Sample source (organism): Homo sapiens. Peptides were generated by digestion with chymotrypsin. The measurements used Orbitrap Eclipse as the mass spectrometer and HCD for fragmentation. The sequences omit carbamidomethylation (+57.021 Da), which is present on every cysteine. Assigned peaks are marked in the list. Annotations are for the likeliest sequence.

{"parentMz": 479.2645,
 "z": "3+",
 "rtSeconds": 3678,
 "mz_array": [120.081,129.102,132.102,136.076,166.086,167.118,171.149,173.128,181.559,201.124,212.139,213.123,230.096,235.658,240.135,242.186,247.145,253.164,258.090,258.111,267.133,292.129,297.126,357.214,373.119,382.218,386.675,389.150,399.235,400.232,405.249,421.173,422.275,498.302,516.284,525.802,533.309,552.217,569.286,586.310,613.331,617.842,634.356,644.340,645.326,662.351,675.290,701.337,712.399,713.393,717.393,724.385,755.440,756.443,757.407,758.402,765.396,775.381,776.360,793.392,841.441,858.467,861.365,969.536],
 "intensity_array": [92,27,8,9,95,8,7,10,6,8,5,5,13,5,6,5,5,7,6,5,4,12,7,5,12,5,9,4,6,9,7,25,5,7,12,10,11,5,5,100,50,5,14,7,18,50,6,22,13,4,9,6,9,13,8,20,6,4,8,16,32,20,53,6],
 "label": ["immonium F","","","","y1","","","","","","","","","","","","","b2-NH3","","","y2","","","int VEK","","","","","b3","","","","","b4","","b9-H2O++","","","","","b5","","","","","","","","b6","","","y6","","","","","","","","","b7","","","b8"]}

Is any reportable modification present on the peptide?
No modification to report.

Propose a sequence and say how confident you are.
IREVDVEKVTTF
Confidence: very strong
Probable second peptide in the scan: KLYQEMF (2+), giving b2 242.186, y2 297.126, b3 405.249, b4 533.309, b5 662.351, b6 793.392